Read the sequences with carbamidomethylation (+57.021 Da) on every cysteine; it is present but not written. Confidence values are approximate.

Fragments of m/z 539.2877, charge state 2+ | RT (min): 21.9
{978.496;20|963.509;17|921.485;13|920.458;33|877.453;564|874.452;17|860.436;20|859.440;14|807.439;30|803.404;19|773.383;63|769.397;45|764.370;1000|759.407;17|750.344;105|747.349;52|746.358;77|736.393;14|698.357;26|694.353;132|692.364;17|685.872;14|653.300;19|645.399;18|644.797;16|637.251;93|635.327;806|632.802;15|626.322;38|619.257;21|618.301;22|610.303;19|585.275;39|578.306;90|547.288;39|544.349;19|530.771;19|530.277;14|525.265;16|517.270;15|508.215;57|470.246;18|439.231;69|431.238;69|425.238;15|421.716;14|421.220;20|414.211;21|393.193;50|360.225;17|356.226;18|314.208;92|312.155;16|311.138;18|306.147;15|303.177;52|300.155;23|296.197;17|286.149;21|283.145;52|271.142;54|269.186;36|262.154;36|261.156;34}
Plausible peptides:
#1 SLIEGFQQR | 0.99
Modifications: none; Chemical formula: C47H76N14O15; Theoretical neutral mass: 1076.5615 Da; Matched intensity: 68%; Bond coverage: 6 of 8; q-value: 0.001; From protein: Medium-chain fatty acid--CoA ligase (alkK, Q1CYM5); Species: Myxococcus xanthus; Neutral mass: 1076.561 Da; Cleavage: one end was not made by the enzyme
Assigned peaks: y6 at 764.37; y5 at 635.33; y7 at 877.45; b3 at 314.21; y4 at 578.31; y6-H2O at 746.36; y3 at 431.24; y7^2 at 439.23; y2 at 303.18; y6-NH3 at 747.35; internal-IEG at 300.16; y5-NH3 at 618.30; y2-NH3 at 286.15; y3-NH3 at 414.21; y7-NH3 at 860.44; prec-NH3^2 at 530.77; b3-H2O at 296.20; b4-H2O at 425.24; y7-H2O at 859.44

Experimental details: Taxonomy: Myxococcus xanthus DK 1622. The study asks how the phosphorylated single-domain response regulator EpsW activates exopolysaccharide biosynthesis in Myxococcus xanthus. It compares whole-cell proteomes of an epsW deletion mutant and wild type, and uses MiniTurbo proximity labelling (mTurbo-EpsW versus an sfGFP-mTurbo control) in wild type, difE and difD difG mutant backgrounds to find EpsW interaction partners. Peptides were produced with trypsin as the protease. Setup: Orbitrap Exploris 480, HCD.